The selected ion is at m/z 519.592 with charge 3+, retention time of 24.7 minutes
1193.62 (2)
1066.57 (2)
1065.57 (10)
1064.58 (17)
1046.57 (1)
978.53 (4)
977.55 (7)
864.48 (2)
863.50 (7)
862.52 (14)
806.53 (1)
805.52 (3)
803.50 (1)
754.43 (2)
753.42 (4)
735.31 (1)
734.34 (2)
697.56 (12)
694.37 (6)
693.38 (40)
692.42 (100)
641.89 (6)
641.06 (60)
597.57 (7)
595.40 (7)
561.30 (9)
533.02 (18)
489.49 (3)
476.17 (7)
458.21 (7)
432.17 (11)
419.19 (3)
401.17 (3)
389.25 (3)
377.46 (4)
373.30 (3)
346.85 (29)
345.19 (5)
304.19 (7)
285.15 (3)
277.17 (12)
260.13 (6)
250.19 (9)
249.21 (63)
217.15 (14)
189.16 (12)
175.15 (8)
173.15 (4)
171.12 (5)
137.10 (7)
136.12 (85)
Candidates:
  YLSESDGIPYKER (99%)
PTMs: none
Molecular formula: C69H105N17O24
Theoretical neutral mass: 1555.7518 Da
Intensity explained: 80%
Bonds covered: 11 of 12
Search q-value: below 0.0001
Stretches of unproven order: Y10-K11
Labelled peaks:
136.12: immonium Y
175.15: y1
249.21: a2
277.17: b2
304.19: y2
346.85: y5(2+)
432.17: y3 or y7(2+)
489.49: y8(2+)
533.02: y9(2+)
595.40: y4
597.57: y10(2+)
641.06: y11(2+)
692.42: y5
693.38: y5 M+1
697.56: y12(2+)
734.34: b7-18
735.31: b7-18 M+1
805.52: y6
806.53: y6 M+1
862.52: y7
863.50: y7 M+1
977.55: y8
978.53: y8 M+1
1064.58: y9
1065.57: y9 M+1
1193.62: y10

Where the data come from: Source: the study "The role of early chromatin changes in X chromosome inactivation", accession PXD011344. Sample species: Mus musculus. Sample details: strain: TX1072 female embryonic stem cell line or derived clone; material: embryonic stem cell nuclear extract; extract: anti-FLAG immunoprecipitation, on-bead digest. Protease for the digest: trypsin. Acquisition details: instrument Orbitrap Fusion, fragmentation HCD. Low-resolution MS/MS; allow 0.5 m/z on fragment masses.